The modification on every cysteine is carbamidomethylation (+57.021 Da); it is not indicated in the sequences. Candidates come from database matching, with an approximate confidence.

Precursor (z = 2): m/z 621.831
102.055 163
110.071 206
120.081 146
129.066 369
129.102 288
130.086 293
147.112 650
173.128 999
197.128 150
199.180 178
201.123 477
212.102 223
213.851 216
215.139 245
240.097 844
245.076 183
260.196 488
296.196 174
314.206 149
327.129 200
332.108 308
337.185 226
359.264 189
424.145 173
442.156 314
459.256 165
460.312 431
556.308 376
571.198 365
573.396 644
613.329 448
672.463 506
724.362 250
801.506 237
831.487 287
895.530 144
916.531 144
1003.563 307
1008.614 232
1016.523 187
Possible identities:
1. (-17.03)-QQSDEVLTVIK 99%
Theoretical neutral mass: 1241.6503 Da; Neutral mass: 1241.647 Da
Fragment annotation: y1 (147.112), y2 (260.196), y3 (359.264), y4 (460.312), y5 (573.396), y6 (672.463), y7 (801.506), y8 (916.531), y9 (1003.563), b2 (240.097), b3 (327.129), b4 (442.156), b5 (571.198), y1-H2O (129.102), y1-NH3 (130.086), b4-H2O (424.145), a2 (212.102), internal-LT-H2O (197.128), internal-LT (215.139), internal-DE (245.076), internal-SDE (332.108), Imm-E (102.055)
Probable co-eluting peptide: TVLQRPLSLIQGPPGTGK (3+, m/z 621.37): b2 (201.123), b3 (314.206), y5 (459.256), y6 (556.308), y7 (613.329), b8 (895.530), b9 (1008.614)

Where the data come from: The biological material was derived from Mus musculus. Experimental condition: material: brain lysate; extract: RNA pulldown eluate (biotin elution). Peptides were generated by digestion with trypsin. Recorded on Q Exactive HF.